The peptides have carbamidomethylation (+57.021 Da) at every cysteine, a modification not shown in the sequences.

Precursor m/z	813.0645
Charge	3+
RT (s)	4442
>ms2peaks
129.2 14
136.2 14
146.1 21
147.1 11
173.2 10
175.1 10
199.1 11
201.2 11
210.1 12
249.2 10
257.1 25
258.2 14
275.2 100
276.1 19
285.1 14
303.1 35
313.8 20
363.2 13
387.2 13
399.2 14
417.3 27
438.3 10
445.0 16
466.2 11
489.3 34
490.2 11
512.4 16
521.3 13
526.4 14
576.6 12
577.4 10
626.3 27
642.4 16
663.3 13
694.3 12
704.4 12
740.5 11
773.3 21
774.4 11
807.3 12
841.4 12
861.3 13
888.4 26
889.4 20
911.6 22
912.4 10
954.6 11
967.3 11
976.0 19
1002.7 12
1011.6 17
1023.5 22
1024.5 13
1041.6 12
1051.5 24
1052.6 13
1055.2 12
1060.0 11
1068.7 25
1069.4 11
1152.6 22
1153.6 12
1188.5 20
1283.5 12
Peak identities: {"y4+": 489.3, "y5+": 626.3, "y7+": 888.4, "y8+": 1051.5, "y9+": 1152.6, "b9-H2O+": 1023.5, "y6+": 773.3, "y5++": 313.8, "y10++": 642.4, "y8++": 526.4, "imm. Y": 136.2, "y8+ iso1": 1052.6, "b9++": 521.3, "y6++": 387.2, "b9+": 1041.6, "y9+ iso1": 1153.6, "y10+": 1283.5, "y17++": 1055.2, "b6+": 694.3, "parent-H2O+++": 807.3, "b7+": 841.4, "y4+ iso1": 490.2, "b4+": 466.2, "b8+": 954.6, "y6+ iso1": 774.4, "b2+": 201.2, "a4+": 438.3, "a2+": 173.2, "y1+": 175.1}
Match: ISQHLDFISIMTYDFHGAWR
Confidence in the match: 99%
PTMs: none
Formula: C113H161N29O30S
Precursor mass error: +1.3 ppm
Backbone bonds with an ion: 15 of 19
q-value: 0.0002

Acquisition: This one is from Homo sapiens. Recorded for this sample: material: cerebrospinal fluid; time: first demyelinating attack. The peptides come from proteins digested with trypsin. Recorded on Orbitrap Fusion. Low-resolution MS/MS; allow 0.5 m/z on fragment masses.